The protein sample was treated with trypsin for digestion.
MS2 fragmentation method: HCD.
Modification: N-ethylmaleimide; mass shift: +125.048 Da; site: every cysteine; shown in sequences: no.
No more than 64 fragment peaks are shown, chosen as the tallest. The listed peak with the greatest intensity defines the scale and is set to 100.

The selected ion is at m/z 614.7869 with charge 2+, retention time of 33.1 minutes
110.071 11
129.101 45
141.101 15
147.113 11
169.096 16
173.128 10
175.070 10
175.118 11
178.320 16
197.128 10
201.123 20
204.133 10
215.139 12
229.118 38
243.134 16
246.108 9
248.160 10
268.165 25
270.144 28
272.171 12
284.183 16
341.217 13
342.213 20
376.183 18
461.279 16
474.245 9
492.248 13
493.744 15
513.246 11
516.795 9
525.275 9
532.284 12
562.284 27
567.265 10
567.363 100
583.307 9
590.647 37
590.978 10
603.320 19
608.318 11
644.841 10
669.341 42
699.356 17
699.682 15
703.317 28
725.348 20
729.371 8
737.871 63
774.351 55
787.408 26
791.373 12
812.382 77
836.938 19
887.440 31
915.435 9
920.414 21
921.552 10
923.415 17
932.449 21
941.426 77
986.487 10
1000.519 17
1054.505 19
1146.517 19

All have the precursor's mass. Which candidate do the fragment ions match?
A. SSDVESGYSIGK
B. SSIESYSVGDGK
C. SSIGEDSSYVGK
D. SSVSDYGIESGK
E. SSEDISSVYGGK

Pick B, SSIESYSVGDGK. b and y ions with a match: 4 for A, 9 for B, 5 for C, 4 for D and 4 for E.

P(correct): 99%
Annotated peaks:
- 129.101: y1-H2O
- 147.113: y1
- 175.070: b2
- 204.133: y2
- 270.144: b3-H2O
- 376.183: y4
- 562.284: y6
- 725.348: y7
- 812.382: y8
- 923.415: y9-H2O
- 941.426: y9
- 1054.505: y10
Probably mixed in: VEIIANDQGNR (2+), giving y1 175.118, b2 229.118, y4 474.245, y6 703.317, y7 774.351, y9 1000.519